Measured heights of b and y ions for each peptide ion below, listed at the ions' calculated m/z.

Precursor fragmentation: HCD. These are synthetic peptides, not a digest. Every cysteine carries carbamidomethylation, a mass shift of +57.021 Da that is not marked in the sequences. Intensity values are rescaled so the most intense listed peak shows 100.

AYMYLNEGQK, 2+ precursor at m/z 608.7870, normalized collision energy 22
147.11|8 (y1)
235.11|80 (b2)
332.19|8 (y3)
366.15|34 (b3)
426.22|4 (y7 2+)
461.24|7 (y4)
491.74|60 (y8 2+)
529.21|12 (b4)
573.27|13 (y9 2+)
575.28|32 (y5)
642.30|9 (b5)
688.36|57 (y6)
756.34|1 (b6)
851.43|97 (y7)
885.38|2 (b7)
982.47|100 (y8)
1070.46|5 (b9)

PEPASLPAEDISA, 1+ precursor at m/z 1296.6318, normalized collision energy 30
227.10|28 (b2)
324.16|7 (b3)
395.19|26 (b4)
482.22|10 (b5)
595.31|38 (b6)
702.33|100 (y7)
815.41|14 (y8)
892.44|10 (b9)
1007.47|15 (b10)
1070.54|44 (y11)
1120.55|9 (b11)

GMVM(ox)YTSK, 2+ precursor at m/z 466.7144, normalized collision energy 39
147.11|53 (y1)
189.07|79 (b2)
234.14|100 (y2)
288.14|16 (b3)
335.19|95 (y3)
372.68|4 (y6 2+)
498.26|76 (y4)
645.29|56 (y5)
744.36|25 (y6)

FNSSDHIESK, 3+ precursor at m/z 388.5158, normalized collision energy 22
147.11|3 (y1)
234.14|21 (y2)
262.12|16 (b2)
307.17|4 (y5 2+)
363.19|5 (y3)
364.68|5 (y6 2+)
408.20|10 (y7 2+)
451.71|100 (y8 2+)
476.27|6 (y4)
508.74|68 (y9 2+)
613.33|4 (y5)
728.36|3 (y6)
815.39|5 (y7)

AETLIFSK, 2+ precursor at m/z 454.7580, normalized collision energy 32
147.11|21 (y1)
201.09|75 (b2)
234.14|58 (y2)
302.13|14 (b3)
304.19|3 (y5 2+)
381.21|100 (y3)
415.22|1 (b4)
494.30|64 (y4)
607.38|30 (y5)
708.43|93 (y6)
837.47|8 (y7)

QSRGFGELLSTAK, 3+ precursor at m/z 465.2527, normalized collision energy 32
147.11|29 (y1)
218.15|28 (y2)
260.16|4 (y5 2+)
316.70|2 (y6 2+)
319.20|23 (y3)
372.20|1 (b3)
381.68|5 (b7 2+)
406.23|100 (y4)
429.22|19 (b4)
438.22|1 (b8 2+)
519.31|85 (y5)
576.29|5 (b5)
632.40|43 (y6)
633.31|20 (b6)
761.44|4 (y7)
762.35|72 (b7)
818.46|6 (y8)
875.44|20 (b8)

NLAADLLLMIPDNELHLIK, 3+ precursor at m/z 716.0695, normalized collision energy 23
147.11|4 (y1)
228.13|56 (b2)
260.20|2 (y2)
299.17|21 (b3)
370.21|5 (b4)
373.28|2 (y3)
510.34|4 (y4)
539.80|26 (y9 2+)
596.34|6 (y10 2+)
661.86|6 (y11 2+)
711.40|6 (b7)
718.40|12 (y12 2+)
774.94|13 (y13 2+)
824.49|9 (b8)
831.49|9 (y14 2+)
889.00|14 (y15 2+)
924.52|41 (y16 2+)
955.53|5 (b9)
960.04|100 (y17 2+)
1078.59|84 (y9)
1191.67|12 (y10)
1322.71|13 (y11)
1435.80|5 (y12)